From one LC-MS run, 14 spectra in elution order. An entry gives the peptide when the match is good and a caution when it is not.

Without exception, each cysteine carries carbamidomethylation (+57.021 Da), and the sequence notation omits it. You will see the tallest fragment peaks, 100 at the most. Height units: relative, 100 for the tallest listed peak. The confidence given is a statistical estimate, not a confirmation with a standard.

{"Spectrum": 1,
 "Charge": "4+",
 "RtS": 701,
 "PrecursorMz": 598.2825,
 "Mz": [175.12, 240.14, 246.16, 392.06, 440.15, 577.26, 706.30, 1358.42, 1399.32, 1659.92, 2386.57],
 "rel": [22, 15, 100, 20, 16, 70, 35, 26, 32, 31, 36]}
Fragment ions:
mz,ion
175.12,y1+
246.16,y2+
577.26,y5+
706.30,y6+
Rank 1: ATQVGEKPTKDESANQEESDAR (60%)

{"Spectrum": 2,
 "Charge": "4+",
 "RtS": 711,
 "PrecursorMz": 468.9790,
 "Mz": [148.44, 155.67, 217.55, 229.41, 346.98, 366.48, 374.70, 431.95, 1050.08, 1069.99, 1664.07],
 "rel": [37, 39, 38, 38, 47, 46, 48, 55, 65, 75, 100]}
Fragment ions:
mz,ion
374.70,y6++
Rank 1: FNKNM[Oxidation]ETFPPLTDFR (60%)

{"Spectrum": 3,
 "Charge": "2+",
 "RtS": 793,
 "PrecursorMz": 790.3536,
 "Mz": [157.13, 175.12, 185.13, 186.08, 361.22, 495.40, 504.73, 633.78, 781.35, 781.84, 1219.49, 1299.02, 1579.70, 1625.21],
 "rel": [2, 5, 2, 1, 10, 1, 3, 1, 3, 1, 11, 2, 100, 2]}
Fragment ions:
mz,ion
175.12,y1+
361.22,y3+
504.73,y8++
633.78,y10++
185.13,b2+
1219.49,b10+
157.13,a2+
781.35,p-H2O++
781.84,p-NH3++
1579.70,p+
Rank 1: LAEEESCREDVSR (90%)
Modified residues: only the fixed ones
Error: -1.1 ppm
Matched intensity: 95%
Cleavages seen: 5 of 12
Residues whose order the peaks leave open: L1-A2, S6-D10, V11-S12

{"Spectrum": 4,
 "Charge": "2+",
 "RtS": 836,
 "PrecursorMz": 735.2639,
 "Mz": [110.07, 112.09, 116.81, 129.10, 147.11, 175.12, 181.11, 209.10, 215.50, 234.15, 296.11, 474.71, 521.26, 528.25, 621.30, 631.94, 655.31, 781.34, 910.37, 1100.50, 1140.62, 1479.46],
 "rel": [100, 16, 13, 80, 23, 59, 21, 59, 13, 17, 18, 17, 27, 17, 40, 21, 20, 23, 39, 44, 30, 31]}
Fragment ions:
mz,ion
175.12,y1+
621.30,y5+
781.34,y6+
910.37,y7+
110.07,Imm-H
112.09,Imm-R-NH3
Rank 1: M[Oxidation]DCHECPEGYR (90%)
Modified residues: oxidation on M1
Error: -2.5 ppm
Matched intensity: 38%
Cleavages seen: 4 of 10
Residues whose order the peaks leave open: M1-H4, P7-Y10

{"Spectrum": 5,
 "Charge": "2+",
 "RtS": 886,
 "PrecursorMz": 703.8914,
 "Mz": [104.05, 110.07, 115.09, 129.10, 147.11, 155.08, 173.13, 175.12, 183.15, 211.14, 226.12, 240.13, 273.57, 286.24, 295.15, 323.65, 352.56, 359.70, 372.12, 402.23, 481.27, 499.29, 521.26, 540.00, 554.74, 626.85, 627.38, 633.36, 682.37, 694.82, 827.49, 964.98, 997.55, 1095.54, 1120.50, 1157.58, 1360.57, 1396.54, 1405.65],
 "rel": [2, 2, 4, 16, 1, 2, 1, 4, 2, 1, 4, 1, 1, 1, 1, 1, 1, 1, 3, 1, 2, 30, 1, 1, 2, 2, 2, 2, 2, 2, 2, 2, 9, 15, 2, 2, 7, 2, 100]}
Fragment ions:
mz,ion
147.11,y1+
402.23,y4+
499.29,y5+
627.38,y6+
997.55,y10+
129.10,y1-H2O+
481.27,y5-H2O+
115.09,a2+
226.12,internal AGP
Rank 1: AAGPIGNAQKPPTGK (90%)
Modified residues: none
Error: +0.3 ppm
Matched intensity: 29%
Cleavages seen: 5 of 14
Residues whose order the peaks leave open: A1-I5, G6-Q9, P12-G14

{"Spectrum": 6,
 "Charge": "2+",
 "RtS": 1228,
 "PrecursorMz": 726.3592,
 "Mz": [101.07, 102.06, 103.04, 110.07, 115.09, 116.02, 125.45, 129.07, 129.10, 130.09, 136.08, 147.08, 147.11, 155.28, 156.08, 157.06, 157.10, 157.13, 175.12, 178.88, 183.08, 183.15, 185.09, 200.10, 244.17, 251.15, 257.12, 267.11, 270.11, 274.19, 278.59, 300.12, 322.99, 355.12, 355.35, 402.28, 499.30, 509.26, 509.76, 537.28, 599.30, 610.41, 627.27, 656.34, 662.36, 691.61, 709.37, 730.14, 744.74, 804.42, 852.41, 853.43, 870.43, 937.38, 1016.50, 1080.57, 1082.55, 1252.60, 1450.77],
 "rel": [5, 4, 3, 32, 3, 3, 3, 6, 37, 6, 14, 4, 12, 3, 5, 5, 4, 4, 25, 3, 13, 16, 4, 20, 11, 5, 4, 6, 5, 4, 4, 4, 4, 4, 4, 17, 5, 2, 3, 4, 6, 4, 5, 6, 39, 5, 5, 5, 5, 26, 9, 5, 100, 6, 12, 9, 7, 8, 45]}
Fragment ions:
mz,ion
147.11,y1+
244.17,y2+
870.43,y8+
1080.57,y10+
1252.60,y12+
200.10,b2+
257.12,b3+
129.10,y1-H2O+
130.09,y1-NH3+
852.41,y8-H2O+
183.08,b2-NH3+
355.12,b4-NH3+
270.11,internal GDP
627.27,internal PGQQES
101.07,Imm-Q
102.06,Imm-E
Rank 1: AQGDPIPGQQESPK (90%)
Modified residues: none
Error: -0.9 ppm
Matched intensity: 40%
Cleavages seen: 6 of 13
Residues whose order the peaks leave open: A1-Q2, P5-I6, P7-S12

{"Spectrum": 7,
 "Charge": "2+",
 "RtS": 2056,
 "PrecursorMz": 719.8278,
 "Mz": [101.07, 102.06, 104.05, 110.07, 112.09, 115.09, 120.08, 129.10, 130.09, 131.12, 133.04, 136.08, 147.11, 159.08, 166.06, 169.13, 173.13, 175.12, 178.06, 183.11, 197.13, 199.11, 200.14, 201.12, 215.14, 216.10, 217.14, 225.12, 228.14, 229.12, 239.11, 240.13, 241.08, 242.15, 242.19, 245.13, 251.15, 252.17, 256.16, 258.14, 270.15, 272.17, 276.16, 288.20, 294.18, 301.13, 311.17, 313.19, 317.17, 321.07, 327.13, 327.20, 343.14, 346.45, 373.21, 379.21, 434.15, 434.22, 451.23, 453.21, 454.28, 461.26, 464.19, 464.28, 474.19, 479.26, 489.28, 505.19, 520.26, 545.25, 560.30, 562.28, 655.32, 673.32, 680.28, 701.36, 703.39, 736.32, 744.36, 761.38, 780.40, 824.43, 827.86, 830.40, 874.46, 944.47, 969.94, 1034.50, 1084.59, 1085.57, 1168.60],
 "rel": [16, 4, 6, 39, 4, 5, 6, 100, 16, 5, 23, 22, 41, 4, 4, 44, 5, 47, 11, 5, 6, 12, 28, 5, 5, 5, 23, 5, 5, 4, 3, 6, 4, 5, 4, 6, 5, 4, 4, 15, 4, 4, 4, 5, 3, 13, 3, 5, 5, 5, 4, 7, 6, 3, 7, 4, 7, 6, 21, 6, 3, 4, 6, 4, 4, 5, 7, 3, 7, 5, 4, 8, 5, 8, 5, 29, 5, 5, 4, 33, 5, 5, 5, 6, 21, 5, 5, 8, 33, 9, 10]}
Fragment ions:
mz,ion
147.11,y1+
276.16,y2+
434.22,y4+
562.28,y5+
761.38,y7+
874.46,y8+
1034.50,y9+
245.13,b2+
129.10,y1-H2O+
130.09,y1-NH3+
258.14,y2-H2O+
545.25,y5-NH3+
673.32,y6-NH3+
744.36,y7-NH3+
217.14,a2+
313.19,internal LAQ
434.15,internal CCL
505.19,internal CCLA
101.07,Imm-Q
102.06,Imm-E
104.05,Imm-M
133.04,Imm-C(cam)
Rank 1: LMCCLAQQASEK (99%)
Modified residues: only the fixed ones
Error: -0.3 ppm
Matched intensity: 38%
Cleavages seen: 8 of 11
Residues whose order the peaks leave open: L1-M2, A6-Q7, A9-S10

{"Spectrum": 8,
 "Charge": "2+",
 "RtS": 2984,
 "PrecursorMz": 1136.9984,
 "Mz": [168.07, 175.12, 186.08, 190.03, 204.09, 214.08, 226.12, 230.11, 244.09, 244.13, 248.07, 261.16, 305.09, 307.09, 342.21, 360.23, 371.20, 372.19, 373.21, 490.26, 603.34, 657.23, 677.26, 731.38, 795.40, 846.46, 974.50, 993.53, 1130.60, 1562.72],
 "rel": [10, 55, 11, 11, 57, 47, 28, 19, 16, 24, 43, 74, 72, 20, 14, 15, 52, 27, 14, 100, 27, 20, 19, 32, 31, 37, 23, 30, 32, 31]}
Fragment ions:
mz,ion
261.16,y2+
490.26,y4+
603.34,y5+
846.46,y8+
993.53,y9+
1130.60,y10+
248.07,b2+
305.09,b3+
244.13,y2-NH3+
371.20,y3-H2O+
372.19,y3-NH3+
677.26,b7-H2O+
230.11,internal TQ
Rank 1: SCGFTAACCQHFGSVLTQNK (90%)
Modified residues: only the fixed ones
Error: -0.0 ppm
Matched intensity: 56%
Cleavages seen: 8 of 19
Residues whose order the peaks leave open: S1-C2, F4-Q10, G13-V15, T17-Q18, N19-K20

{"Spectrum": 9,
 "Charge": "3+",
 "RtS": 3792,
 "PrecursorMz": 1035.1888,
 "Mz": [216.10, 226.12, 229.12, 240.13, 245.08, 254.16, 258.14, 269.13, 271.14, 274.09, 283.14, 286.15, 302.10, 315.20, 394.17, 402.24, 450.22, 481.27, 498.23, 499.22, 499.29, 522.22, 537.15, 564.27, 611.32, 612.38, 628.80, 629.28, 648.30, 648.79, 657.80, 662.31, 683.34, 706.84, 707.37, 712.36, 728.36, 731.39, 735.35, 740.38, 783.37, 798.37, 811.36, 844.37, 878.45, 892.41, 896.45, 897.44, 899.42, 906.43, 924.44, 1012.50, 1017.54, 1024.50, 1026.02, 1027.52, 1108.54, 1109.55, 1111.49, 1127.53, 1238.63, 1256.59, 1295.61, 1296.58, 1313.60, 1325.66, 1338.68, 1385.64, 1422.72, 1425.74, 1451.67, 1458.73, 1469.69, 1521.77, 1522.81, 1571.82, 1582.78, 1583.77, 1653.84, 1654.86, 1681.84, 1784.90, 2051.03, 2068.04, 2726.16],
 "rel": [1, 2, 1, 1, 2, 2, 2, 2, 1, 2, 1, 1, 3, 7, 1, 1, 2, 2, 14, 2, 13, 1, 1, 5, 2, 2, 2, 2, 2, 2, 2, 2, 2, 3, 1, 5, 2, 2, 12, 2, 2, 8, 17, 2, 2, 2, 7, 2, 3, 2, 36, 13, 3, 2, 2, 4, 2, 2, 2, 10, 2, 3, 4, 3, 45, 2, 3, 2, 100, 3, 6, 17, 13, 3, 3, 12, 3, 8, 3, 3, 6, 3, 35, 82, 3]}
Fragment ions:
mz,ion
315.20,y3+
402.24,y4+
499.29,y5+
612.38,y6+
1238.63,y12+
1325.66,y13+
1422.72,y14+
1521.77,y15+
254.16,b2+
683.34,b6+
798.37,b7+
899.42,b8+
450.22,b8++
1012.50,b9+
1127.53,b10+
564.27,b10++
1256.59,b11+
628.80,b11++
1313.60,b12+
706.84,b13++
1469.69,b14+
735.35,b14++
1582.78,b15+
1681.84,b16+
1027.52,b20++
481.27,y5-H2O+
611.32,y12-NH3++
1295.61,b12-H2O+
1296.58,b12-NH3+
648.30,b12-H2O++
648.79,b12-NH3++
1451.67,b14-H2O+
783.37,b15-NH3++
1653.84,a16+
229.12,internal LD
245.08,internal DE
302.10,internal DEG
1654.86,a16+ 13C
Rank 1: RPSLNDDTLDEGVGLVPSSTTAEHIPSPAK (99%)
Modified residues: none
Error: -0.8 ppm
Matched intensity: 50%
Cleavages seen: 19 of 29
Residues whose order the peaks leave open: R1-P2, S3-D6, S19-T20, T21-H24, P28-K30

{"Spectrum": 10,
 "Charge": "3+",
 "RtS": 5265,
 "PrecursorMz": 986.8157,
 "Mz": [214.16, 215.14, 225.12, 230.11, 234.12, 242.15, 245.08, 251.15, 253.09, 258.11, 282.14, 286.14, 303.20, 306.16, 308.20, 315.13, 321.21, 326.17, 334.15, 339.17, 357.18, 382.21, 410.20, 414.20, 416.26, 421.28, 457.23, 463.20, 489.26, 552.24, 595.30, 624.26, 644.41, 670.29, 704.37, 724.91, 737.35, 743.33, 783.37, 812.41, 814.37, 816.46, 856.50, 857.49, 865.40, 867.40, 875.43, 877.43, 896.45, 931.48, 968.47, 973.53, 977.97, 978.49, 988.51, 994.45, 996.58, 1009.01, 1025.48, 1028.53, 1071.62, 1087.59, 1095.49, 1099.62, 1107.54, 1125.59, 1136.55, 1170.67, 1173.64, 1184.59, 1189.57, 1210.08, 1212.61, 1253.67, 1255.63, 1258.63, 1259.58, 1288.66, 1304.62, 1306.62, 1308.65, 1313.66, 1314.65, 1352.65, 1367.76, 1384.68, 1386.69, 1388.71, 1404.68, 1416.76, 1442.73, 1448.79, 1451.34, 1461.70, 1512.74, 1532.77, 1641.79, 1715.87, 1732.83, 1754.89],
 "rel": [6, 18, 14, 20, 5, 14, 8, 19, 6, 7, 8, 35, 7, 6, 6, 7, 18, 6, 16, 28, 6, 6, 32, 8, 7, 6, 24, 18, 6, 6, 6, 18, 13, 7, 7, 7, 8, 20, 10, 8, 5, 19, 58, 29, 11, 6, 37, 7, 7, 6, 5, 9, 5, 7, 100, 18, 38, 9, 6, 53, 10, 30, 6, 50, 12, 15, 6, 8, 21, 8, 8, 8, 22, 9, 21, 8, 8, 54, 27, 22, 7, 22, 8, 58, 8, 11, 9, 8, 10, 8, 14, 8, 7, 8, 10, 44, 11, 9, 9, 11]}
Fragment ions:
mz,ion
704.37,y7+
875.43,y9+
988.51,y10+
1125.59,y11+
1212.61,y12+
1313.66,y13+
1384.68,y14+
1512.74,y15+
1641.79,y16+
1754.89,y17+
1009.01,y19++
357.18,b4+
812.41,y16-H2O++
225.12,b2-H2O+
282.14,b3-H2O+
339.17,b4-H2O+
410.20,b5-H2O+
215.14,a2+
242.15,internal GAI
Rank 1: ELGGAIDSGAAYVLEQATSHIGNSTQAAAR (90%)
Modified residues: none
Error: -7.6 ppm
Matched intensity: 25%
Cleavages seen: 12 of 29
Protein: GB1/RHD3-type G domain-containing protein (JEQ12_011171, A0A835ZM39)
Residues whose order the peaks leave open: E1-G4, A5-A11, Y12-V13, G22-N23, S24-R30

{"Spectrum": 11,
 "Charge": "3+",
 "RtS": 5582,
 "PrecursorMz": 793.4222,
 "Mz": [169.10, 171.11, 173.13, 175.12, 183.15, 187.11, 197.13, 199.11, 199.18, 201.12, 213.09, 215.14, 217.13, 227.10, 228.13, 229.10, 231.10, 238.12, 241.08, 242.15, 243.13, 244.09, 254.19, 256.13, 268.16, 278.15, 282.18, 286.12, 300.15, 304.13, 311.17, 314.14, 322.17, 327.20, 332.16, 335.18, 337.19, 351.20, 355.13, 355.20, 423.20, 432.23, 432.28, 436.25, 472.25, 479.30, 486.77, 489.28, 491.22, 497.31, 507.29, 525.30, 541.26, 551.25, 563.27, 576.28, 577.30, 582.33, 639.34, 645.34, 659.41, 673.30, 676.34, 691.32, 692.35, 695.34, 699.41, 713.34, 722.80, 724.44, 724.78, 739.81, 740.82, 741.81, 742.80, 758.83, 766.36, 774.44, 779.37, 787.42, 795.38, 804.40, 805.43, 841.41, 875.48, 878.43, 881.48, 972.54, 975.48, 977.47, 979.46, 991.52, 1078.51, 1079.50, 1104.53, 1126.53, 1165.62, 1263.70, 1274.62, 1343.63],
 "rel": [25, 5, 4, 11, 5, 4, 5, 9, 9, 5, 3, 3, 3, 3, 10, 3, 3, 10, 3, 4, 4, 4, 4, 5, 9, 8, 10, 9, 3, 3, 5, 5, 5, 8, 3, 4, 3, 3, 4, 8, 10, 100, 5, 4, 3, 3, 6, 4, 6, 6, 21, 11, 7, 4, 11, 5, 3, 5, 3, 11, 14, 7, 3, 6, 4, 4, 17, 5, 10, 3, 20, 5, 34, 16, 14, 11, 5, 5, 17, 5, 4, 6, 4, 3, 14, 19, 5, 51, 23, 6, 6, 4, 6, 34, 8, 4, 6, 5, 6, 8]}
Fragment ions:
mz,ion
432.28,y4+
659.41,y6+
774.44,y7+
972.54,y9+
486.77,y9++
199.18,a2+
787.42,p-H2O+++
Rank 1: LLSSAFDEVYPALPTDVQTAIK (60%)
Likely interfering peptide: GPTVGLPGISVQGLEGNLQMPGMK, charge 3, m/z 794.09; its peaks: b3+ 256.13, y3+ 335.18, b4+ 355.20, y4+ 432.23, y5+ 563.27, y6+ 691.32, y9+ 975.48, y10+ 1104.53, y12+ 1274.62

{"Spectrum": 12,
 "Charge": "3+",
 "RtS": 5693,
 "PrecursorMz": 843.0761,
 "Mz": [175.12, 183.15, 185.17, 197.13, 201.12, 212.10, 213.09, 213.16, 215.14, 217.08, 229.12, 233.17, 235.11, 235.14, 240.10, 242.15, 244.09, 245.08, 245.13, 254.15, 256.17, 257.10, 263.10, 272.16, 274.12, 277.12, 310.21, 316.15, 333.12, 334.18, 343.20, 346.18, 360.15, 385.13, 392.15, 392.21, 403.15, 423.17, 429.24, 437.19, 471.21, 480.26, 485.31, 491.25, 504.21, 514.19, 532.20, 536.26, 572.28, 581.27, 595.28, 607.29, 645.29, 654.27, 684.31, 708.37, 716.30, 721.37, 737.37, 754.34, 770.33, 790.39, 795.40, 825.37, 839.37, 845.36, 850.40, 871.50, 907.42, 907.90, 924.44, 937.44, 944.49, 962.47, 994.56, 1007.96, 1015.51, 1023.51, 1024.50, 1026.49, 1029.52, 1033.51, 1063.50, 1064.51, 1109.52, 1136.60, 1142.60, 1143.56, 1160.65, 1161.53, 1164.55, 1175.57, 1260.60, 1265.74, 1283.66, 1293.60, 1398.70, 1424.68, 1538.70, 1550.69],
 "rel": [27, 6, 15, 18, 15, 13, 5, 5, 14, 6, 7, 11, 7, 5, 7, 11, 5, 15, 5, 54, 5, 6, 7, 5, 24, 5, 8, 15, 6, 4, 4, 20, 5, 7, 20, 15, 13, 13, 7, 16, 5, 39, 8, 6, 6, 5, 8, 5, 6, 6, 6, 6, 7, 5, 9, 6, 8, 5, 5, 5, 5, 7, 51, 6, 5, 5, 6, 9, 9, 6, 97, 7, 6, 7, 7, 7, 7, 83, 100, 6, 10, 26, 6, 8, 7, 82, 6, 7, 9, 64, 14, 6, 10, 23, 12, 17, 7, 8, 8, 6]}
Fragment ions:
mz,ion
392.21,y4+
721.37,y7+
850.40,y8+
937.44,y9+
1161.53,y11+
581.27,y11++
1260.60,y12+
1538.70,y14+
907.90,y16++
1007.96,y18++
272.16,b3+
201.12,y2-NH3+
825.37,y15-H2O++
254.15,b3-H2O+
Rank 1: ATVLQTVFEDYVHSSEETVSSAK (90%)
Modified residues: none
Error: -2.4 ppm
Matched intensity: 15%
Cleavages seen: 10 of 22
Residues whose order the peaks leave open: A1-V3, L4-Q5, T6-V7, F8-E9, D10-Y11, H13-S14, E17-V19, S20-K23

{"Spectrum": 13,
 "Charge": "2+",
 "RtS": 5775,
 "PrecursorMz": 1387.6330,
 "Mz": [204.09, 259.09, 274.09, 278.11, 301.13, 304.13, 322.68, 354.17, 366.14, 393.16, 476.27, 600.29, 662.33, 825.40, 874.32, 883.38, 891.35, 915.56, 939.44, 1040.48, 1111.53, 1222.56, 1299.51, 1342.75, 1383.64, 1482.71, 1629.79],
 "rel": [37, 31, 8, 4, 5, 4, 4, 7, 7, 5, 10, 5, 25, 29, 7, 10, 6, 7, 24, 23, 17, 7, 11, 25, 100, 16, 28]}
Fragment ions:
mz,ion
476.27,y4+
662.33,y6+
825.40,y7+
939.44,y8+
1040.48,y9+
1111.53,y10+
1383.64,y13+
1482.71,y14+
1629.79,y15+
259.09,b2+
600.29,b5+
1222.56,y11-NH3+
354.17,b3-H2O+
883.38,b7-NH3+
278.11,internal NY
301.13,internal NW
393.16,internal NMF
Rank 1: EEILDNWNMFVGSQATNYGEDLTK (90%)
Modified residues: none
Error: -1.0 ppm
Matched intensity: 75%
Cleavages seen: 11 of 23
Residues whose order the peaks leave open: I3-D5, N6-M9, G12-Q14, G19-E20, D21-K24

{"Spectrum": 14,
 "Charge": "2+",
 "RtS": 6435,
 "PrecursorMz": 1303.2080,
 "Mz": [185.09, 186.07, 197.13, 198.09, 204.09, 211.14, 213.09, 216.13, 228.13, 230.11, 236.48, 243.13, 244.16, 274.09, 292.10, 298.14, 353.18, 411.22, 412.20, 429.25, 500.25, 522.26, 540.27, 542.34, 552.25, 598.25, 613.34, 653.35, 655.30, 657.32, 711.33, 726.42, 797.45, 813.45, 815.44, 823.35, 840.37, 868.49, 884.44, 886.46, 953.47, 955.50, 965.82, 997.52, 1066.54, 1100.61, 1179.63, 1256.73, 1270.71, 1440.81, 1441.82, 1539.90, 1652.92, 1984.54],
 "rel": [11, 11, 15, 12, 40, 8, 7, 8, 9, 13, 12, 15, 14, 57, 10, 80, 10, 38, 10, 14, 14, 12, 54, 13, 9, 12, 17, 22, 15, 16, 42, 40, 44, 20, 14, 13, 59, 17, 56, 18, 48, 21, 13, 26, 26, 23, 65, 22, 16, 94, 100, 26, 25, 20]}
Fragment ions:
mz,ion
244.16,y2+
1256.73,y12+
1440.81,y14+
1539.90,y15+
598.25,b6+
711.33,b7+
840.37,b8+
953.47,b9+
1066.54,b10+
823.35,b8-NH3+
298.14,internal PAE
353.18,internal PSPA
411.22,internal PAEL
429.25,internal PAFI
500.25,internal PSPAF
540.27,internal PAELE
542.34,internal PAFIL
653.35,internal PAELEL
Rank 1: NADPAELELIVPSPAFILAAESLPK (90%)
Modified residues: none
Error: -1.4 ppm
Matched intensity: 42%
Cleavages seen: 8 of 24
Residues whose order the peaks leave open: N1-E6, P12-S13, P14-L23, P24-K25

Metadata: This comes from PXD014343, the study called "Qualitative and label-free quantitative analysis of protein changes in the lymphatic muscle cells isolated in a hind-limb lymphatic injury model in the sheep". Organism: Ovis aries. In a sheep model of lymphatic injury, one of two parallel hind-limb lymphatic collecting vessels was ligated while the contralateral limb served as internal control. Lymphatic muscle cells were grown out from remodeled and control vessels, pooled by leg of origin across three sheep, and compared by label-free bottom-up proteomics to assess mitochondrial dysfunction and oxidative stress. Sample conditions: material: primary lymphatic muscle cells (cultured); medium: DMEM high glucose with 10% fetal bovine serum; pooling: cells pooled from three sheep by leg of origin. Peptides were produced with trypsin as the protease. Acquisition was done on Q Exactive.